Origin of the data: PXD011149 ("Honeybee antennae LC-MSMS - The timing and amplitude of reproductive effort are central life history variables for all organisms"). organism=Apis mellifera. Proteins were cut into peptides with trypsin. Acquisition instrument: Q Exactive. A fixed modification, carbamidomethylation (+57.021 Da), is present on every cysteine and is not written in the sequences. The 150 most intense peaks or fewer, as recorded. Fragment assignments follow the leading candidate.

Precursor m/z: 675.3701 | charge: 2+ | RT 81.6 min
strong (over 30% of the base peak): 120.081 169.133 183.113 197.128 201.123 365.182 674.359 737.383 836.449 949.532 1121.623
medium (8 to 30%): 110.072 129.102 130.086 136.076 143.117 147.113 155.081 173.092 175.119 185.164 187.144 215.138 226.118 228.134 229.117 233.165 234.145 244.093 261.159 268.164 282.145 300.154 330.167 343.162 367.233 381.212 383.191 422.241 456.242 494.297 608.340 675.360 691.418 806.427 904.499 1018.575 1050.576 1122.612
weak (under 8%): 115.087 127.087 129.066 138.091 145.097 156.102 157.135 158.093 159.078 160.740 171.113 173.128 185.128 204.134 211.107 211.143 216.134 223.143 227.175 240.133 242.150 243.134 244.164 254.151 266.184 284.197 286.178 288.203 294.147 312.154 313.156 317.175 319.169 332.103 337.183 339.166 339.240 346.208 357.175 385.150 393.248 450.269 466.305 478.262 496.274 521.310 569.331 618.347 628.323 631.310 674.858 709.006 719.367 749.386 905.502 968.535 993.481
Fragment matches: 147.113 -> y1, 234.145 -> y2, 381.212 -> y3, 494.297 -> y4, 608.340 -> y5, 737.383 -> y6, 836.449 -> y7, 949.532 -> y8, 1050.576 -> y9, 1121.623 -> y10, 229.117 -> b2, 300.154 -> b3, 129.102 -> y1-H2O, 130.086 -> y1-NH3, 216.134 -> y2-H2O, 719.367 -> y6-H2O, 211.107 -> b2-H2O, 282.145 -> b3-H2O, 383.191 -> b4-H2O, 496.274 -> b5-H2O, 201.123 -> a2, 143.117 -> internal VA-CO, 145.097 -> internal AT-CO, 155.081 -> internal AT-H2O, 171.113 -> internal VA, 173.092 -> internal AT, 187.144 -> internal TL-CO, 197.128 -> internal TL-H2O, 215.138 -> internal TL, 228.134 -> internal NL, 233.165 -> internal LF-CO, 244.093 -> internal EN, 261.159 -> internal LF, 268.164 -> internal ATL-H2O, 286.178 -> internal ATL, 339.166 -> internal ENL-H2O, 343.162 -> internal VEN, 357.175 -> internal ENL, 456.242 -> internal LVEN, 120.081 -> imm F
Leading candidate: EVATLVENLFSK [firm]
Modified residues: none
Precursor mass error: +1.3 ppm
Matched intensity: 63%
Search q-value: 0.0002
Species: Apis mellifera
Precursor neutral mass: 1348.726 Da
Residues the ladder does not order: E1-V2